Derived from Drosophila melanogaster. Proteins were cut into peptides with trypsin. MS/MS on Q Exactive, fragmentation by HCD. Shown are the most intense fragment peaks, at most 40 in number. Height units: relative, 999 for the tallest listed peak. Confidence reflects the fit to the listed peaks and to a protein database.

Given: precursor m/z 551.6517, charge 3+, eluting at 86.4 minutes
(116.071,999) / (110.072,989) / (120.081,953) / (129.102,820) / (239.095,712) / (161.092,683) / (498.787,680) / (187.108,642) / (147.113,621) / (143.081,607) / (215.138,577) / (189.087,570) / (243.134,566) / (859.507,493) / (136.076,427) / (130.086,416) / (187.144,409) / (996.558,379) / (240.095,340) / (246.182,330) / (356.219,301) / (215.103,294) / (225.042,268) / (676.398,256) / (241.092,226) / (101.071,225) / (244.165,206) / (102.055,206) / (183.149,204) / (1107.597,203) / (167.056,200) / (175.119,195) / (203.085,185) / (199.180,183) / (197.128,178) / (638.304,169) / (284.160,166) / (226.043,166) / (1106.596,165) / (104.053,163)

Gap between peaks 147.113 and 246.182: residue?
A difference of 99.069 is observed; it matches valine (V), residue mass 99.068.

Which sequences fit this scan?
STIELIHGLMAQIVK (99%)

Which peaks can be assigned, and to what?
ion	m/z
imm Q	101.071
imm E	102.055
imm M	104.053
imm H	110.072
y1-H2O	129.102
y1-NH3	130.086
y1	147.113
a2	161.092
b2	189.087
y4²⁺	244.165
y2	246.182
b3-H2O	284.160
int(IEL)	356.219
y9²⁺	498.787
y12²⁺	676.398
y8	859.507
y9	996.558

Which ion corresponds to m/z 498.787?
The signal at m/z 498.787 is annotated y9²⁺: the last 9 residues (HGLMAQIVK), charge 2+.

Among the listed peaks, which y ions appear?
y1, y2, y4, y8, y9 and y12.

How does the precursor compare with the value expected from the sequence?
Since the calculated m/z is 551.6516, the error works out to +0.1 ppm.